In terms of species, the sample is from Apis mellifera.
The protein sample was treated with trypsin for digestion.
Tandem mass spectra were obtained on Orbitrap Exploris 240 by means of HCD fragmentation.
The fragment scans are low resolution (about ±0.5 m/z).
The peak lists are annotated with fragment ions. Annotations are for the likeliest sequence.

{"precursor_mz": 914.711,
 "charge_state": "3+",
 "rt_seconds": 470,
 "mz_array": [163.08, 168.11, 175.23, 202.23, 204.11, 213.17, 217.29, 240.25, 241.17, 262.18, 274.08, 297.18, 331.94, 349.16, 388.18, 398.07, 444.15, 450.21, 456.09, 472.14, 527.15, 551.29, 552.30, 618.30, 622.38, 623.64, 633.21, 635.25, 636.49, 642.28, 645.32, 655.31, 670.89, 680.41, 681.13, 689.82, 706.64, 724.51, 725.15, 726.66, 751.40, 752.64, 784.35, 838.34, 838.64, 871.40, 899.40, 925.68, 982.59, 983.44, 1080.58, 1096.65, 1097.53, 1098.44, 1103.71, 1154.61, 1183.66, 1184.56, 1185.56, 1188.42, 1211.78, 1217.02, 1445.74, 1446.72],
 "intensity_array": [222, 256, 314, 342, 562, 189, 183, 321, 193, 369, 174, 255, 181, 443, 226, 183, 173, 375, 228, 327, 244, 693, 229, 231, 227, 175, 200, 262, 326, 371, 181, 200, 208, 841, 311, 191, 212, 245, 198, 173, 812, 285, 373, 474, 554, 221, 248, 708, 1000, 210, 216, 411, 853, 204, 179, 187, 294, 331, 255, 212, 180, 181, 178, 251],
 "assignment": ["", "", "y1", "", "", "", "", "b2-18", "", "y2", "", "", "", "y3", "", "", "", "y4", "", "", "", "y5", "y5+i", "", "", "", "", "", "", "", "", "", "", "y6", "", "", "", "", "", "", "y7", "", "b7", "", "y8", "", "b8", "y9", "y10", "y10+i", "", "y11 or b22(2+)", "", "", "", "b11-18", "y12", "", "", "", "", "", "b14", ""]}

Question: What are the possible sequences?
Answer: (+42.01)-SKPDENADTGDTGDNSNGSSAETTSSR [probable]